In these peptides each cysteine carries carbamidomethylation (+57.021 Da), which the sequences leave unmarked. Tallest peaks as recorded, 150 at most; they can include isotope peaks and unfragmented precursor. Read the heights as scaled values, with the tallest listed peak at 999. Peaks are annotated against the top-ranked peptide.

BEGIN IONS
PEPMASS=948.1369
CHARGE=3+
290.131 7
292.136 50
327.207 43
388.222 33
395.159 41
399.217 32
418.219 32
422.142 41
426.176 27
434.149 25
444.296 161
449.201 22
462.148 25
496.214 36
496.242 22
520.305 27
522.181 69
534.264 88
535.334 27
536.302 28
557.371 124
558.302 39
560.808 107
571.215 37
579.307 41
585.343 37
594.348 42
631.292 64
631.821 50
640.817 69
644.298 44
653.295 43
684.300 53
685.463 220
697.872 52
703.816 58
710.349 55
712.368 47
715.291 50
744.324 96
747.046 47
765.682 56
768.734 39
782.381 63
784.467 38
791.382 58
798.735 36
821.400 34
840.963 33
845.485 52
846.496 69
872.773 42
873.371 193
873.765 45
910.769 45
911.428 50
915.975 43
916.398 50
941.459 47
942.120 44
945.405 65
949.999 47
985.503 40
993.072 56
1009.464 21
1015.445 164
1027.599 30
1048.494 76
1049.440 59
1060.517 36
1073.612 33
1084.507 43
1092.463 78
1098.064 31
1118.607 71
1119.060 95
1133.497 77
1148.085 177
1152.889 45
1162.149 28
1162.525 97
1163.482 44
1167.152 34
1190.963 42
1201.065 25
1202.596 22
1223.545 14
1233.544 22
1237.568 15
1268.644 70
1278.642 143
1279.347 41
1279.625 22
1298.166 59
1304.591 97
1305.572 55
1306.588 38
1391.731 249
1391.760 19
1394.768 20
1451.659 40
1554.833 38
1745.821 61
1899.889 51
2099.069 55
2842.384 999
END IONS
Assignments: LCC internal 434.15, y(4)+ 444.30, b(4)+ 449.20, y(5)+ 557.37, y(6)+ 685.46, b(7)+ 744.32, y(7)+ 845.49, b(8)+ 873.37, y(16)-NH3++ 941.46, p-H2O+++ 942.12, y(16)++ 950.00, y(17)++ 985.50, b(10)+ 1015.45, y(9)+ 1118.61, b(11)+ 1162.53, b(12)+ 1233.54, y(10)+ 1278.64, b(13)+ 1304.59, y(11)+ 1391.73, b(14)+ 1451.66, y(18)+ 2099.07, p+ 2842.38
Suggested sequence: IDYGTGHEAAFAAFLCCLCKIGVLR - almost certain, 99%
Error: +4.4 ppm; Bonds covered: 15 of 24; Precursor neutral mass: 2841.389 Da

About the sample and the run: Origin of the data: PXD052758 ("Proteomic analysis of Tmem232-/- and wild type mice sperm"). The analysed material came from Mus musculus. Experimental condition: material: sperm from caudal epididymis; time: 8 weeks old; multiplexed genotypes: Tmem232 knockout and wild type. Proteolytic enzyme: trypsin. Data acquired on timsTOF Pro. Note that fragments of known charge are reported as if singly charged.